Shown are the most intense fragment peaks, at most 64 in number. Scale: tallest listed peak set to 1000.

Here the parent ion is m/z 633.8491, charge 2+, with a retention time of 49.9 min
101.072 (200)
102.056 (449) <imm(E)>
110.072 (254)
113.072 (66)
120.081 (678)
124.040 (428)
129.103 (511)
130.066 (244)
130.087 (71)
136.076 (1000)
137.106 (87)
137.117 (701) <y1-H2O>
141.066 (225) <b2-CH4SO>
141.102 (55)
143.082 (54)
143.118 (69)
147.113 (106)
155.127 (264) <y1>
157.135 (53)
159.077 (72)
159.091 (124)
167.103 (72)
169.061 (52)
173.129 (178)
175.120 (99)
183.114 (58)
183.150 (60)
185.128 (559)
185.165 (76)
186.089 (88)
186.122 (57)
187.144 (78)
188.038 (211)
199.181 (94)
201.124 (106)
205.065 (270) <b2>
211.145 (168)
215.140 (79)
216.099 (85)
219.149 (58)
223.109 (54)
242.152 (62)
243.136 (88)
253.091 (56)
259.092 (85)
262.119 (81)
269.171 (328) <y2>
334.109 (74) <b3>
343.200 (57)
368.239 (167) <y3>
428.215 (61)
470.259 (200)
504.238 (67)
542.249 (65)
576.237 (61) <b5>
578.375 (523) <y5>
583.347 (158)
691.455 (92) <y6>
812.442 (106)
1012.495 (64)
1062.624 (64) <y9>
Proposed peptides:
  GM[+15.9949]EELIPLVNK[+8.0142]: 99%
Modified residues: oxidation on M2 and a heavy SILAC label on K11
Formula: C49[13C]6H95N11[15N]2O18S
Theoretical neutral mass: 1265.6781 Da
Share of listed intensity explained: 30%
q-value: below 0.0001
From protein: Dynamin-2 (DNM2, P50570)
Residues: 5-15
Neutral mass: 1265.684 Da

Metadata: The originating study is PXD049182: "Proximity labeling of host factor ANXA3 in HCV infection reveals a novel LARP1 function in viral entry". Experimental condition: organism: Homo sapiens; hepatitis C virus; strain: Huh7.5; material: cell lysate streptavidin pull-down; extract: biotinylated proteins, streptavidin enrichment, in-gel trypsin digest. Proteins were proteolysed with trypsin. How were the spectra acquired? On Q Exactive, using HCD.